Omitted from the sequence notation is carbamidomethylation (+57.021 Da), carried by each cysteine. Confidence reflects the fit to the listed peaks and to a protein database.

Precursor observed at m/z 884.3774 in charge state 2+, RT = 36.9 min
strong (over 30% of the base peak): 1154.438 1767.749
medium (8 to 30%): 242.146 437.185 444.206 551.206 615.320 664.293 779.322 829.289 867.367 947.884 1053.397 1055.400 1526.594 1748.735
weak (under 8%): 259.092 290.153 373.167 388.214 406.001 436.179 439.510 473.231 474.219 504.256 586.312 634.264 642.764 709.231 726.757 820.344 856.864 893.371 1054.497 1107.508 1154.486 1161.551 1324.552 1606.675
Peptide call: LQSDGLTCNDIDECK
Probability correct: 0.99
Also possible: none
Mods: only the fixed ones
Formula: C69H114N20O30S2
Calculated mass: 1766.7451 Da
Precursor mass error: -2.8 ppm
Intensity explained: 56%
Observed mass: 1766.740 Da
Stretches of unproven order: L1-Q2, S3-D4, E13-K15
Fragment annotation: 1767.749: precursor | 1154.438: y9 | 551.206: y4 | 242.146: b2 | 779.322: y6 | 1526.594: y13 | 1053.397: y8 | 444.206: b4 | 664.293: y5 | 436.179: y3 | 893.371: y7 | 1324.552: y11 | 373.167: int. SDGL | 634.264: y10^2

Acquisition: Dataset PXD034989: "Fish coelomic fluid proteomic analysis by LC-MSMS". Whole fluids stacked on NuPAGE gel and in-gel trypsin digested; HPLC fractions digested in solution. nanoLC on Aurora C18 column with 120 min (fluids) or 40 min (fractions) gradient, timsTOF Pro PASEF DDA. The proteins were cleaved with trypsin. Run on timsTOF Pro.